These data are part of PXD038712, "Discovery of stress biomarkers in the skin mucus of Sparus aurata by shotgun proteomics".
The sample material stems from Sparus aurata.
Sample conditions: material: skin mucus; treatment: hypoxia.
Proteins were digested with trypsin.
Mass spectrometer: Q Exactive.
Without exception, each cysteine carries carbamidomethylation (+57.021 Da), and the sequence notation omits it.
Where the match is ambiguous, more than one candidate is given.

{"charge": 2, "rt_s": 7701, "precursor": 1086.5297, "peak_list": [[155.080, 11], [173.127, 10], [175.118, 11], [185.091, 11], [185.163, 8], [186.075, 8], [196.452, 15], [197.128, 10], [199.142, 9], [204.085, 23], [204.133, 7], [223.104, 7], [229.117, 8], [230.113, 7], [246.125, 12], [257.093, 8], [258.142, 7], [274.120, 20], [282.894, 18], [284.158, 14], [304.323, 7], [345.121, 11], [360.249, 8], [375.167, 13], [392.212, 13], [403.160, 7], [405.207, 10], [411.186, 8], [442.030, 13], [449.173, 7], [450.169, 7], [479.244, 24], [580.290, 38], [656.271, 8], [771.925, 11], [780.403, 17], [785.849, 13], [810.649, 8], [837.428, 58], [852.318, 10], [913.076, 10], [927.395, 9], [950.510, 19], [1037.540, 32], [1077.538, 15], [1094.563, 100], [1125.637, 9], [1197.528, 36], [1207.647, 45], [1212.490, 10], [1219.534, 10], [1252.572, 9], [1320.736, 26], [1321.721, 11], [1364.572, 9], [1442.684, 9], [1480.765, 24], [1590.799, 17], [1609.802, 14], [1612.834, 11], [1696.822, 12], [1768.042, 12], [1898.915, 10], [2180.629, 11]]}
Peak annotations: 204.133 y2+ | 392.212 y4+ | 479.244 y5+ | 580.290 y6+ | 780.403 y8+ | 837.428 y9+ | 950.510 y10+ | 1037.540 y11+ | 1094.563 y12+ | 1207.647 y13+ | 1320.736 y14+ | 1480.765 y15+ | 1609.802 y16+ | 1696.822 y17+ | 1898.915 y19+ | 274.120 b2+ | 375.167 b3+ | 852.318 b7+ | 246.125 a2+ | 258.142 LGS internal | 403.160 ECL internal
Candidates, best first:
1. LCTTSECLLGSLGSLTSSTGK, probability 99%
Calculated monoisotopic mass: 2171.0450 Da | Precursor error: -0.1 ppm | Intensity explained: 52% | Bond coverage: 16 of 20 | Residues the ladder does not order: L1-C2, S14-L15, S18-T19, G20-K21